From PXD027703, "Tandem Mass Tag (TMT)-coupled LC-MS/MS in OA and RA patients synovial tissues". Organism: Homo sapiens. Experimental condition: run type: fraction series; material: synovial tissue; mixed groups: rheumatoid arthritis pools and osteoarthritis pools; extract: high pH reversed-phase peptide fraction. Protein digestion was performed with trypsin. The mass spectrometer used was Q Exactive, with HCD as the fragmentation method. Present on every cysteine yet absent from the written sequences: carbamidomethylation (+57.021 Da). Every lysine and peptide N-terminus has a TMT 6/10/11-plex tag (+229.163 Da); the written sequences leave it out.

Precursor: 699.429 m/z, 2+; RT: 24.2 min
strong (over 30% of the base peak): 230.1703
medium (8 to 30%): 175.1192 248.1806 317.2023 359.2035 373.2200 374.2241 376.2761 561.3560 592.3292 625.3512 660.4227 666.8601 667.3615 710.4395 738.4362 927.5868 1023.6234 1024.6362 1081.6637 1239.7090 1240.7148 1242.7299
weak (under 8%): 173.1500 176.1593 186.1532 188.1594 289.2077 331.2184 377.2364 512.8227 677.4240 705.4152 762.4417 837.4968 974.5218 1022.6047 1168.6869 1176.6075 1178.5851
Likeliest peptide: SGPPGIVGQK 99%
Source protein: Collagen alpha-3(VI) chain (COL6A3, P12111) | Taxon: Homo sapiens | Observed mass: 1396.843 Da | Specificity: one end was not made by the enzyme | Order not shown by the fragments: P4-G5, G8-Q9
Explained peaks: 230.1703 is cleaved tag; 289.2077 is a1; 317.2023 is b1; 374.2241 is b2; 376.2761 is y1; 512.8227 is y8(2+); 561.3560 is y3; 625.3512 is b5; 660.4227 is y4; 710.4395 is a6; 738.4362 is b6; 837.4968 is b7; 927.5868 is y7; 1024.6362 is y8; 1081.6637 is y9